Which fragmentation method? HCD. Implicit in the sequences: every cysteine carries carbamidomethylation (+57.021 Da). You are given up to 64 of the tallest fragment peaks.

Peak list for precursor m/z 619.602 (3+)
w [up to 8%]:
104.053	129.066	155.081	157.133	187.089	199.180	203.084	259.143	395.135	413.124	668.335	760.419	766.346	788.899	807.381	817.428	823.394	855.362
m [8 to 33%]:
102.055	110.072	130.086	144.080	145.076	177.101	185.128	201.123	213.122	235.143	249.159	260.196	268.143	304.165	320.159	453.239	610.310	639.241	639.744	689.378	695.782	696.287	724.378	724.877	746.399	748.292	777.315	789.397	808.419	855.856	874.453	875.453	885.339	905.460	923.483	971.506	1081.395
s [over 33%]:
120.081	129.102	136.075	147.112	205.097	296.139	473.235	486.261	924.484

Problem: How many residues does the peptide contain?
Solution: 15 residues in total.

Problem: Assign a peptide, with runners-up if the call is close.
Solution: {"FGVYIDNYHCDPNDK": 0.99}

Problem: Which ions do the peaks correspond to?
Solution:
110.072 → imm(H)
120.081 → imm(F)
129.102 → y1-H2O
130.086 → y1-NH3
136.075 → imm(Y)
147.112 → y1
177.101 → a2
187.089 → b2-H2O
205.097 → b2
304.165 → b3
320.159 → internal GVY
413.124 → internal HCD
473.235 → y4
639.241 → y10^2
639.744 → y10^2 iso1
695.782 → y11^2
696.287 → y11^2 iso1
748.292 → y6
777.315 → y12^2
855.362 → y14^2
855.856 → b14^2
885.339 → y7

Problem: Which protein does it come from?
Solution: Mucin-2 (MUC2, Q02817), residues 4628 to 4642.

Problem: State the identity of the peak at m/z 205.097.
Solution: Peak at m/z 205.097, assigned b2: the first 2 residues (FG), charge 1+.

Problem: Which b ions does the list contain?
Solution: b2, b3 and b14.